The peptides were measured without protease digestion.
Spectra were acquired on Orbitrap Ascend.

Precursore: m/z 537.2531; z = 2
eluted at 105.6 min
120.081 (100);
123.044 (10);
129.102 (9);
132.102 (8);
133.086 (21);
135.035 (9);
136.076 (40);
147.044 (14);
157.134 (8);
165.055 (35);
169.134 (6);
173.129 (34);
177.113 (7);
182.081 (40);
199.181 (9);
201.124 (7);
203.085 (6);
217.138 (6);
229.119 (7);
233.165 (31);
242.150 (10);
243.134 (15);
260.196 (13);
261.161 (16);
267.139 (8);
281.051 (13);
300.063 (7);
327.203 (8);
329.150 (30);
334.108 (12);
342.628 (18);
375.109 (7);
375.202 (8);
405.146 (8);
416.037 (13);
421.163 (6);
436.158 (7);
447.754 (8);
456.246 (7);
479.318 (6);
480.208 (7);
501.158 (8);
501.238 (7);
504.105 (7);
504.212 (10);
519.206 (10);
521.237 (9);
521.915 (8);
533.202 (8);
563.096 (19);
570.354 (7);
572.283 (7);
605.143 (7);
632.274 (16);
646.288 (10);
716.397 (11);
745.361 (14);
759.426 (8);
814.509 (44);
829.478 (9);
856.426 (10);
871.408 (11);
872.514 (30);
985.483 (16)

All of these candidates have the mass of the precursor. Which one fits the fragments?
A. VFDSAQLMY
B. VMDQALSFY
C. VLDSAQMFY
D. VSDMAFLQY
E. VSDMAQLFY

E; VSDMAQLFY. Number of matched b and y ions: 1 for A, 3 for B, 3 for C, 2 for D and 5 for E.

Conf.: very high, 99%
Peak annotations: 182.081 y1, 329.150 y2, 504.212 b5, 632.274 b6, 745.361 b7, 334.108 internal SDM, 405.146 internal SDMA, 120.081 imm. F, 136.076 imm. Y